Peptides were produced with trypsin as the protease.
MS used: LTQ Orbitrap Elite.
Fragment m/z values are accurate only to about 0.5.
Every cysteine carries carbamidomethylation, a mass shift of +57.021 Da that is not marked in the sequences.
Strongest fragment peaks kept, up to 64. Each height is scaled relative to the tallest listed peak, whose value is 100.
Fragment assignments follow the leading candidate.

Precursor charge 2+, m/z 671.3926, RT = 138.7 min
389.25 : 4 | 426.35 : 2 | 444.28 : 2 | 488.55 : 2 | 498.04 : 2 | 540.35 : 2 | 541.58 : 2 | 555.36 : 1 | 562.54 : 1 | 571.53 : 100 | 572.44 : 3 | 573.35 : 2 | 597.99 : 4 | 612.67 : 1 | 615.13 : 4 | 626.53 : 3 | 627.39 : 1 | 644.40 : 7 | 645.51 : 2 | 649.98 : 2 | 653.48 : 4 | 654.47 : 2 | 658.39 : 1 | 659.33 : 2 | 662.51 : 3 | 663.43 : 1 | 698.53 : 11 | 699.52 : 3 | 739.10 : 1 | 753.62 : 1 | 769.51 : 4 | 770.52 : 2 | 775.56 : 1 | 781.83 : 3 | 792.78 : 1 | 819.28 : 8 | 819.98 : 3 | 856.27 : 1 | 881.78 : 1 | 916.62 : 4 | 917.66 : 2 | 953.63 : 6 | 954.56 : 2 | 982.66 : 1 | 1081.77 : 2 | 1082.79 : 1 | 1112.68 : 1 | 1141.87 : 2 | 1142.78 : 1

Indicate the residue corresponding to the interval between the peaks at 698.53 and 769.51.
Delta = 70.98; match: alanine (A) (residue mass 71.04).

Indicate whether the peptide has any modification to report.
None to report.

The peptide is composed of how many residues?
Length: 13 residues.

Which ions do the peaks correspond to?
389.25 is y3 +KLE | 698.53 is y6 +PLV | 769.51 is y7 +A | 916.62 is y8 +F | 571.53 is y11 2+ +PGA | 615.13 is y12 2+ +S | 426.35 is b5 | 573.35 is b6 +F | 644.40 is b7 +A | 953.63 is b10 +PLV | 626.53 is b7-H2O | 662.51 is prec-H2O 2+ | 627.39 is b7-H2O isotope | 645.51 is b7 isotope | 699.52 is y6 isotope | 770.52 is y7 isotope | 917.66 is y8 isotope | 954.56 is b10 isotope

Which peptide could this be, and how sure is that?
{"ISPGAFAPLVKLE": 0.99}